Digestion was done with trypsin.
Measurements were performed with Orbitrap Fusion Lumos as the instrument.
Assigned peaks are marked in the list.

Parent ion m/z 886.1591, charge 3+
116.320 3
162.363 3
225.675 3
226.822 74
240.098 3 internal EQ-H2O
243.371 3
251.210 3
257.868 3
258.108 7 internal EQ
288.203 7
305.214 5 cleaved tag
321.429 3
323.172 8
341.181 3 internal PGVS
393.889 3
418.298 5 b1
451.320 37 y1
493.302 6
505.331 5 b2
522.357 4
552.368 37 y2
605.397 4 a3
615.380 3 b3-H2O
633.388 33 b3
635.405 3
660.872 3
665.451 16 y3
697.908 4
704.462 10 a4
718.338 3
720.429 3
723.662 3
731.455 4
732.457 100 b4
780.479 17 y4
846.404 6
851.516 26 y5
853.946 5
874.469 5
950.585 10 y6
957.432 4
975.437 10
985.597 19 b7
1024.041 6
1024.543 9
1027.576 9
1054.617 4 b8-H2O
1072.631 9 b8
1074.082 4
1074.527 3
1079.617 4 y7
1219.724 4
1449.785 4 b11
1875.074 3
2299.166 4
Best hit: (+304.21)-LSQVPGVSFTEQEVADLTK(+304.21) (confident)
Modified residues: a TMTpro tag on the N-terminus and a TMTpro tag on K19
Formula: C106[13C]14H196N24[15N]4O38
Explained intensity: 62%
Bonds covered: 14 of 18
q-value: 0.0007
Observed mass: 2655.455 Da
Cleavage: one end was not made by the enzyme